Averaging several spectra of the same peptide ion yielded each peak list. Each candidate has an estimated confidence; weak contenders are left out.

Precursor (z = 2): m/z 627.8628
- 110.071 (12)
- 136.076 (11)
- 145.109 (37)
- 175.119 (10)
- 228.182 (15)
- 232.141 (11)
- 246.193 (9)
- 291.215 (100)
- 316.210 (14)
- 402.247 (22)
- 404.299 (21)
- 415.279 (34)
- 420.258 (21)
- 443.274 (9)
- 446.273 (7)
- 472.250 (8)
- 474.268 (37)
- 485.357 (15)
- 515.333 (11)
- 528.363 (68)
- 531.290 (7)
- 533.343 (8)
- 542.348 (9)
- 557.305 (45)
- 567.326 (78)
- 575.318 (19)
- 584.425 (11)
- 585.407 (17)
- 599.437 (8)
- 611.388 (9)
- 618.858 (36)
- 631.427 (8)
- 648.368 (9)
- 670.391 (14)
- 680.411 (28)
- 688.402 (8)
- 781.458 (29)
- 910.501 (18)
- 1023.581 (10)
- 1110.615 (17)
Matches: {"[iTRAQ4plex]-SIETIFEK[iTRAQ4plex]": 0.99}
Formula: C52[13C]6H95N11[15N]2O17 | Calculated mass: 1253.7111 Da | Cleavages seen: 7 of 7 | Species: Plasmodium falciparum
Marked peaks: 291.215 = y1 +K[iTRAQ4plex] | 420.258 = y2 +E | 567.326 = y3 +F | 680.411 = y4 +I | 781.458 = y5 +T | 910.501 = y6 +E | 1023.581 = y7 +I | 232.141 = b1 +[iTRAQ4plex]-S | 474.268 = b3 +IE | 575.318 = b4 +T | 688.402 = b5 +I | 402.247 = y2-H2O | 557.305 = b4-H2O | 670.391 = b5-H2O | 446.273 = a3 | 618.858 = prec-H2O++ | 145.109 = tag ion

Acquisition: This sample is of Plasmodium falciparum origin. The fragmentation method was HCD.